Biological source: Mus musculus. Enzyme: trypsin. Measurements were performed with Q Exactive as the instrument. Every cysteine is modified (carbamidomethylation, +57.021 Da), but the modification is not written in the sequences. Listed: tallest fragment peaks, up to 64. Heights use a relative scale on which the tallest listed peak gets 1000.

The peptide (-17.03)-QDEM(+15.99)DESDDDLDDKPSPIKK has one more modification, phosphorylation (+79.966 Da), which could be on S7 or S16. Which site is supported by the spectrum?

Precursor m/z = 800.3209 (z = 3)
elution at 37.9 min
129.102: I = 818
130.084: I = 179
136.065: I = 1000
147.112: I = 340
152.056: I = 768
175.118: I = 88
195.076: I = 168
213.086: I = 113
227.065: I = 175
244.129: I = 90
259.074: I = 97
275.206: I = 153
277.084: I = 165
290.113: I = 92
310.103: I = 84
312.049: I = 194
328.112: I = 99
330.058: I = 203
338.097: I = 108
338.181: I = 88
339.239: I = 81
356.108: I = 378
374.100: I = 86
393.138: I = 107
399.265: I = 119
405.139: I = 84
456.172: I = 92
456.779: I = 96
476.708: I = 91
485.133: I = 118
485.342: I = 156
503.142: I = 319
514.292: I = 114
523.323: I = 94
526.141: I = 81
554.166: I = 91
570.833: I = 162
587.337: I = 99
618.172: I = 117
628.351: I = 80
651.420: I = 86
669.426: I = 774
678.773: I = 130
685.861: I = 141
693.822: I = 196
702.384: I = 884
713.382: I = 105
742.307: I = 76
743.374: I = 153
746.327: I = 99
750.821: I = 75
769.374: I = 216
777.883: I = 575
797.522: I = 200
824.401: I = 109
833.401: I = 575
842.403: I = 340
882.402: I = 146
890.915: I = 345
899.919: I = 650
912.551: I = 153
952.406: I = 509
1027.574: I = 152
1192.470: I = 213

The modification is on S7: (-17.03)-QDEM(+15.99)DES(+79.97)DDDLDDKPSPIKK. Ion(s) y(10)^2 at 570.833, y(6) at 669.426 and y(7) at 797.522: match for S7, no match for S16.

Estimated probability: 99%
Fragment annotation:
129.102 y(1)-18
130.084 y(1)-17
147.112 y(1)
227.065 b(2)
244.129 internal DK
259.074 internal EM(+15.99)-18
275.206 y(2)
277.084 internal EM(+15.99)
328.112 a(3)
338.097 b(3)-18
339.239 internal PIK
356.108 b(3)
399.265 y(7)^2
456.779 y(8)^2
485.133 b(4)-18
485.342 y(4)
503.142 b(4)
514.292 y(9)^2
523.323 internal PSPIK
570.833 y(10)^2
618.172 b(5)
628.351 y(11)^2
651.420 y(6)-18
669.426 y(6)
685.861 y(12)^2
743.374 y(13)^2
777.883 y(14)-98^2
797.522 y(7)
842.403 y(15)-98^2
899.919 y(16)-98^2
912.551 y(8)
1027.574 y(9)